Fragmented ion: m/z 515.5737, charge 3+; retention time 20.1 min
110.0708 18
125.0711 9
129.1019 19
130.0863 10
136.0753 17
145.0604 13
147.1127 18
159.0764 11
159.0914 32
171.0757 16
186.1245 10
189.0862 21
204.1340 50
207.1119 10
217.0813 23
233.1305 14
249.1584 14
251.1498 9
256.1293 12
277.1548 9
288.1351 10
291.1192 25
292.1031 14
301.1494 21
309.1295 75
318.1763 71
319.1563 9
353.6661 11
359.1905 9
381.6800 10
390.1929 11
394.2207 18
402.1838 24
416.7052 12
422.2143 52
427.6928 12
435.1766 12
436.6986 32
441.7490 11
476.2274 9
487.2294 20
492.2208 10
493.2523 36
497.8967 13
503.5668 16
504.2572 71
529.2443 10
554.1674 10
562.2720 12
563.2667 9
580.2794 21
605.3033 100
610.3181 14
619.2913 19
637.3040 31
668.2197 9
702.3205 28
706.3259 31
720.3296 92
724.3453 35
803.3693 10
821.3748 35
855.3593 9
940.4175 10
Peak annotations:
y1	147.1127
y2	204.1340
y3	318.1763
y4	504.2572
y5	605.3033
y6	720.3296
y7	821.3748
b3	309.1295
b4	422.2143
b5	493.2523
b6	580.2794
b7	637.3040
b7(2+)	319.1563
b10	940.4175
y1-H2O	129.1019
y1-NH3	130.0863
y2-H2O	186.1245
y3-NH3	301.1494
y4-NH3	487.2294
y6-H2O	702.3205
y7-H2O	803.3693
y7-H2O(2+)	402.1838
b3-H2O	291.1192
b3-NH3	292.1031
b5-NH3	476.2274
b6-H2O	562.2720
b7-H2O	619.2913
b8-H2O	706.3259
b8-H2O(2+)	353.6661
a4	394.2207
internal SG	145.0604
internal AS	159.0764
internal ST-H2O	171.0757
internal ST	189.0862
internal TD	217.0813
internal HI	251.1498
internal TW	288.1351
Imm-H	110.0708
Imm-W	159.0914
Proposed peptides:
- GNHIASGSTDTWNGK [99%]
Chemical formula: C64H97N21O24
Theoretical neutral mass: 1543.7015 Da
Intensity explained: 77%
Bonds covered: 12 of 14
Observed mass: 1543.699 Da
Order not fixed by the main ion series: G1-H3

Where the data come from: Sample conditions: run type: standard. How were the ions fragmented? By HCD. Source: synthetic peptides.